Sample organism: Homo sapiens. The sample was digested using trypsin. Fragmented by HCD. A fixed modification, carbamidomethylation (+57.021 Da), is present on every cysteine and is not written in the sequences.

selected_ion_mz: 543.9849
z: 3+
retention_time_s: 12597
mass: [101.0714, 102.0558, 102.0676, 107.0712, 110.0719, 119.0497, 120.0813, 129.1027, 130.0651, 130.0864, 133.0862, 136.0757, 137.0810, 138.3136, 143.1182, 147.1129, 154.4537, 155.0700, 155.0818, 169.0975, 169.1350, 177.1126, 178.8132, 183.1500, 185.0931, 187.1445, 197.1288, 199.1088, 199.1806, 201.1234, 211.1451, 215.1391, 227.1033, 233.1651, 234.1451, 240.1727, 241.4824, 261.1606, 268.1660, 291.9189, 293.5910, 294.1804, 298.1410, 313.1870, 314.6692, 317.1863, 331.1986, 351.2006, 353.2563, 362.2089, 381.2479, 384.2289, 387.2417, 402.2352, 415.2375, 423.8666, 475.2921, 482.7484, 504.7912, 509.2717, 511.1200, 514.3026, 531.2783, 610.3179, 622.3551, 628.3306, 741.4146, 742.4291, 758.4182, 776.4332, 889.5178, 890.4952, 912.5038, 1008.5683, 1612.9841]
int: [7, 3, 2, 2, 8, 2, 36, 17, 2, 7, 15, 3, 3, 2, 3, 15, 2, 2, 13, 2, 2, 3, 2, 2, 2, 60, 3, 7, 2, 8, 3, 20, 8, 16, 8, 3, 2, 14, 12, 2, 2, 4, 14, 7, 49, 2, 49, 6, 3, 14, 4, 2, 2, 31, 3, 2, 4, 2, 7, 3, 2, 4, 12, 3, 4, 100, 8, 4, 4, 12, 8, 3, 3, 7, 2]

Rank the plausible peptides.
TLFIFPGLLPEAPSK (0.99)

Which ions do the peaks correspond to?
- 147.1129: y1
- 234.1451: y2
- 331.1986: y3
- 402.2352: y4
- 531.2783: y5
- 628.3306: y6
- 314.6692: y6²⁺
- 741.4146: y7
- 1008.5683: y10
- 504.7912: y10²⁺
- 215.1391: b2
- 362.2089: b3
- 475.2921: b4
- 622.3551: b5
- 776.4332: b7
- 889.5178: b8
- 129.1027: y1-H2O
- 130.0864: y1-NH3
- 313.1870: y3-H2O
- 384.2289: y4-H2O
- 610.3179: y6-H2O
- 197.1288: b2-H2O
- 758.4182: b7-H2O
- 187.1445: a2
- 155.0818: internal PG
- 169.0975: internal AP
- 183.1500: internal LP-CO
- 185.0931: internal PS
- 199.1088: internal PE-CO
- 211.1451: internal LP
- 227.1033: internal PE
- 233.1651: internal LF-CO
- 261.1606: internal LF
- 268.1660: internal PGL
- 298.1410: internal PEA
- 381.2479: internal PGLL
- 415.2375: internal IFPG
- 102.0558: imm. E
- 120.0813: imm. F

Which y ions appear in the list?
y1, y2, y3, y4, y5, y6, y7 and y10.

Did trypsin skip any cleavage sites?
Missed sites: 0.

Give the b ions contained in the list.
b2, b3, b4, b5, b7 and b8.

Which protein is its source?
Protein GPR108 (GPR108, Q9NPR9), residues 136 to 150.